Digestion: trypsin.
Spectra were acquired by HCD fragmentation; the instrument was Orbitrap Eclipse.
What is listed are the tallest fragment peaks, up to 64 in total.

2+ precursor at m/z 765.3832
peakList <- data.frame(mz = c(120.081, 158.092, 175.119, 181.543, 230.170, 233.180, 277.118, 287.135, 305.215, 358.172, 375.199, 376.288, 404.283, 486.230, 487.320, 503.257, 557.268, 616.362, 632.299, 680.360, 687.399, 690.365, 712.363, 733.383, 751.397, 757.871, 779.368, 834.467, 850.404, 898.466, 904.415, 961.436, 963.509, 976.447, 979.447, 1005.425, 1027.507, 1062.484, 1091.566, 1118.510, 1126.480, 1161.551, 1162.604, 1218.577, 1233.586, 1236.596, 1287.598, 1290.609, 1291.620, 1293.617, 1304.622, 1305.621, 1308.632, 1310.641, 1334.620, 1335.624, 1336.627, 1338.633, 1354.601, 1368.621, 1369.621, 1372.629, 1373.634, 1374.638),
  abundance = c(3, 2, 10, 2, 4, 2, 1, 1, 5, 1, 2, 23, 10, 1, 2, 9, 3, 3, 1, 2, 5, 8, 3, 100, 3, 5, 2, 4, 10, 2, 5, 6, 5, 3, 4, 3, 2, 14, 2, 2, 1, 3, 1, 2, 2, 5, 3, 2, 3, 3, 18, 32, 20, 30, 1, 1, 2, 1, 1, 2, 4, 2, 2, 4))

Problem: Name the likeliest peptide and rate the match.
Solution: (tmtpro)-VM(ox)EAFEQAER (almost certain, 99%)

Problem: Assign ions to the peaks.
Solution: 175.12 -> y1, 375.20 -> y3, 503.26 -> y4, 632.30 -> y5, 779.37 -> y6, 850.40 -> y7, 979.45 -> y8, 1126.48 -> y9, 404.28 -> b1, 680.36 -> b3, 751.40 -> b4, 898.47 -> b5, 1027.51 -> b6, 158.09 -> y1-NH3, 287.14 -> y2-NH3, 358.17 -> y3-NH3, 486.23 -> y4-NH3, 961.44 -> y8-H2O, 1062.48 -> y9-CH4SO, 487.32 -> b2-CH4SO, 616.36 -> b3-CH4SO, 687.40 -> b4-CH4SO, 733.38 -> b4-H2O, 834.47 -> b5-CH4SO, 963.51 -> b6-CH4SO, 1091.57 -> b7-CH4SO, 1162.60 -> b8-CH4SO, 376.29 -> a1, 277.12 -> internal FE, 120.08 -> F immonium, 305.22 -> intact tag

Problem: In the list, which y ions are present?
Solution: y1, y3, y4, y5, y6, y7, y8 and y9.

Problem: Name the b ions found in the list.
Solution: b1, b3, b4, b5 and b6.